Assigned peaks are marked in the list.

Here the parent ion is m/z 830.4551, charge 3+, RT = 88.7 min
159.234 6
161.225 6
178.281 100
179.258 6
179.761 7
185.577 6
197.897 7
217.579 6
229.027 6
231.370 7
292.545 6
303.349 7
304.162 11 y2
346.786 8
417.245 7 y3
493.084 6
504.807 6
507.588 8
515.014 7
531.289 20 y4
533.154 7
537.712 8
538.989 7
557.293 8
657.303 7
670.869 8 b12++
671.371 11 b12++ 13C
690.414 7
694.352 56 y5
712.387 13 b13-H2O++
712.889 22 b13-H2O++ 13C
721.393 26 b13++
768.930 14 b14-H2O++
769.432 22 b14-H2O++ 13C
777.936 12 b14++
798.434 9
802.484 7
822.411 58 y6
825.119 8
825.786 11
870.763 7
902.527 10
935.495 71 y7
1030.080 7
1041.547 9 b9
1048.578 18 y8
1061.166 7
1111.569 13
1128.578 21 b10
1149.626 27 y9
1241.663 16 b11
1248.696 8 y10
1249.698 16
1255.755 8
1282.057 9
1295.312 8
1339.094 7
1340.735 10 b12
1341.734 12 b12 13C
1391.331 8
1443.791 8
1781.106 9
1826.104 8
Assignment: KILVVDDEESIVTLLQYNLER (0.99)
Modified residues: none; Formula: C111H185N27O37; Precursor mass error: +0.4 ppm; Share of listed intensity explained: 54%; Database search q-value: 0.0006; From protein: Alkaline phosphatase synthesis transcriptional regulatory protein PhoP (phoP, P13792); Residues: 4-24; Taxon: Bacillus subtilis; Observed mass: 2488.343 Da; Residues whose order the peaks leave open: K1-E9, E20-R21

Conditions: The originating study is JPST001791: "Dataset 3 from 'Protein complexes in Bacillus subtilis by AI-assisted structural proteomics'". The sample was sourced from Bacillus subtilis subsp. subtilis str. 168. Sample details: strain: 168; material: cells, soluble proteome; treatment: in-cell crosslinking with DSSO; extract: crosslinked peptides enriched by cation exchange and size exclusion chromatography. The sample was digested using trypsin. The instrument used was Orbitrap Fusion Lumos.